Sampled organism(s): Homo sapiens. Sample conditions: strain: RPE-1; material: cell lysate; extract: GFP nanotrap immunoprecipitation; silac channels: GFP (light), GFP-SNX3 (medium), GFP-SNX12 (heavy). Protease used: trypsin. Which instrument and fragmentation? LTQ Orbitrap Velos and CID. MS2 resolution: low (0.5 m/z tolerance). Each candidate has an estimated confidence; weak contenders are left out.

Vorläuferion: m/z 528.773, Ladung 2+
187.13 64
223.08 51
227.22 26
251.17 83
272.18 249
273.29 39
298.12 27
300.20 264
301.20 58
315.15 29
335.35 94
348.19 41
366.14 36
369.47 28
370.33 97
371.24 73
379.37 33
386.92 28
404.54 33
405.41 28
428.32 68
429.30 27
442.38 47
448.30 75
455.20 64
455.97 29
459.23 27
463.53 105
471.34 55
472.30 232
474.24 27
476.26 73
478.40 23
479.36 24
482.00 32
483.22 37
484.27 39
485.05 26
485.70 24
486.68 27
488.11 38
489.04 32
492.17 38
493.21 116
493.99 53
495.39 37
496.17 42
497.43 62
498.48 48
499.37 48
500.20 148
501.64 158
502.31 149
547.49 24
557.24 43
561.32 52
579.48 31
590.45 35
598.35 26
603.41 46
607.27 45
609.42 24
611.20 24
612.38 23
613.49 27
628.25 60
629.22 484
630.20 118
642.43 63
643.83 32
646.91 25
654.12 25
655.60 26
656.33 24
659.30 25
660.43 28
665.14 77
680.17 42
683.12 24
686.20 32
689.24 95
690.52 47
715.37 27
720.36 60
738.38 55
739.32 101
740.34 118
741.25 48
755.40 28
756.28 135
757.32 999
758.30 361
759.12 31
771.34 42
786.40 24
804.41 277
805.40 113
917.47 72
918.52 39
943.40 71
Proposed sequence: IWQEEVSR[Label:13C(6)15N(4)], probability 99%
Share of listed intensity explained: 45%
Taxon: Homo sapiens
Measured neutral mass: 1055.531 Da
Matched peaks: 757.32 -> y6, 629.22 -> y5, 758.30 -> y6 iso1, 300.20 -> b2, 272.18 -> y2 or a2, 472.30 -> y7^2, 500.20 -> y4, 630.20 -> y5 iso1, 740.34 -> y6-NH3, 739.32 -> y6-H2O, 370.33 -> y6-H2O^2, 371.24 -> y3, 943.40 -> y7, 741.25 -> y6-NH3 iso1, 557.24 -> b4, 483.22 -> y4-NH3